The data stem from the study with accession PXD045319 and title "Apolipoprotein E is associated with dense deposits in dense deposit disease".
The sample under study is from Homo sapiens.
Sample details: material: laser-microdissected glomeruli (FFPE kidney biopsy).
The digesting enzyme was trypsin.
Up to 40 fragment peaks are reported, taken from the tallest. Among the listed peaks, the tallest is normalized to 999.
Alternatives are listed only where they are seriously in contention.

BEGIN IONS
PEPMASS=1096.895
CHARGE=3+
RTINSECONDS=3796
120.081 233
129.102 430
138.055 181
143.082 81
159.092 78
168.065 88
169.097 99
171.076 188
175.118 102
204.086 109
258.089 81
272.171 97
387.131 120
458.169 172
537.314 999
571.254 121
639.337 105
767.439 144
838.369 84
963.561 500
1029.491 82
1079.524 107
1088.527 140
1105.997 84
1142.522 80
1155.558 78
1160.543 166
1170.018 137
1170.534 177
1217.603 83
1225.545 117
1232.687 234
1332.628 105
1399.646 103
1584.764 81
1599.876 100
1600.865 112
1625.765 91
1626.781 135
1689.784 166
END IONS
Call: KPAAGLSAAPVPTAPAAGAPLM(+15.99)DFGN(+0.98)DFVPPAPR 65%; KPAAGLSAAPVPTAPAAGAP(+15.99)LMDFGN(+0.98)DFVPPAPR 15%
The peaks do not settle the modification site.
Observed mass: 3287.663 Da
Peak assignments, taking the likeliest candidate: imm F at 120.08 | int(AA) at 143.08 | int(PA) at 169.10 | y1 at 175.12 | y2 at 272.17 | y5 at 537.31 | b9 at 767.44 | b11 at 963.56 | y11 at 1217.60 | b14 at 1232.69 | y12 at 1332.63 | b19 at 1599.88 | b19 M+1 at 1600.87 | y15 at 1689.78